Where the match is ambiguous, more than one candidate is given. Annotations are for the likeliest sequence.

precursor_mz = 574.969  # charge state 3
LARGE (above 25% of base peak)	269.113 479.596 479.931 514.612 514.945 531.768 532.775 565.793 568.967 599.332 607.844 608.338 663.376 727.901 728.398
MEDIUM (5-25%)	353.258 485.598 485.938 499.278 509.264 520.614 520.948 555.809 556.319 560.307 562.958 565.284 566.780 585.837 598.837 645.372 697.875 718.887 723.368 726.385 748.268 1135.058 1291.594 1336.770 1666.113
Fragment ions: 663.376 is b11++ | 728.398 is b12++ M+1 | 599.332 is b10++ | 727.901 is b12++ | 568.967 is parent-H2O+++ | 269.113 is y2 | 718.887 is b12-H2O++ | 726.385 is y12++ | 555.809 is b9++
Interpretation: RDWLRVVANSKESY
Confidence in the match: 0.90
PTMs: none | Intensity explained: 36% | Bonds covered: 5 of 13 | Source protein: Large ribosomal subunit protein eL22 (RPL22, P35268) | Protein positions: 97-110 | Organism: Homo sapiens | Order taken from the database: R1-D2, W3-N9, S13-Y14

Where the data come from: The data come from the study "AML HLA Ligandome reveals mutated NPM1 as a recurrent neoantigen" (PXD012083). The sample was obtained from Homo sapiens. Recorded for this sample: material: peripheral blood mononuclear cells; clinical group: acute myeloid leukemia; extract: HLA-bound peptides (immunoprecipitation). The samples were not digested with a protease. Fragmentation method: CID.